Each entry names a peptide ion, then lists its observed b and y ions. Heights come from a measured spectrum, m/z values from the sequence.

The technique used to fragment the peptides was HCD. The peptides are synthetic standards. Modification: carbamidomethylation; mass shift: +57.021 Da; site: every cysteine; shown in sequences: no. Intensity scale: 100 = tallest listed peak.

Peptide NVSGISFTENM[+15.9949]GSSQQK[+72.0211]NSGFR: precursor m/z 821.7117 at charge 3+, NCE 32
- 175.119 49 <y_1>
- 214.119 100 <b_2>
- 301.151 21 <b_3>
- 322.187 9 <y_2>
- 358.172 25 <b_4>
- 379.209 35 <y_3>
- 390.704 1 <y_6++>
- 454.733 1 <y_7++>
- 466.241 42 <y_4>
- 471.256 26 <b_5>
- 580.284 65 <y_5>
- 707.823 4 <y_12++>
- 764.844 5 <y_13++>
- 780.400 52 <y_6>
- 806.404 7 <b_8>
- 879.889 2 <y_15++>
- 908.458 54 <y_7>
- 935.447 5 <b_9>
- 996.939 1 <y_17++>
- 1036.517 24 <y_8>
- 1049.490 2 <b_10>
- 1053.481 2 <y_18++>
- 1123.549 41 <y_9>
- 1125.508 3 <y_20++>
- 1210.581 11 <y_10>
- 1267.603 41 <y_11>
- 1414.638 4 <y_12>
- 1528.681 1 <y_13>
- 1555.669 1 <b_15>

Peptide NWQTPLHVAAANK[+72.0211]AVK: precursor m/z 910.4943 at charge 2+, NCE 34
- 147.113 63 <y_1>
- 246.181 33 <y_2>
- 301.130 35 <b_2>
- 317.218 23 <y_3>
- 429.188 33 <b_3>
- 472.282 53 <y_9++>
- 530.236 21 <b_4>
- 540.812 25 <y_10++>
- 645.880 23 <y_12++>
- 773.452 34 <y_7>
- 844.489 75 <y_8>
- 877.432 19 <b_7>
- 943.557 35 <y_9>
- 976.500 22 <b_8>
- 1047.537 66 <b_9>
- 1080.616 32 <y_10>
- 1290.753 100 <y_12>
- 1391.801 21 <y_13>
- 1503.770 17 <b_13>

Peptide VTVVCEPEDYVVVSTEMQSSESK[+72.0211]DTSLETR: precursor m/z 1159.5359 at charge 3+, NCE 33
- 175.119 82 <y_1>
- 276.167 74 <y_2>
- 405.209 54 <y_3>
- 518.293 59 <y_4>
- 605.325 33 <y_5>
- 706.373 95 <y_6>
- 821.400 82 <y_7>
- 1108.548 57 <y_9>
- 1324.623 77 <y_11>
- 1411.655 100 <y_12>
- 1539.713 53 <y_13>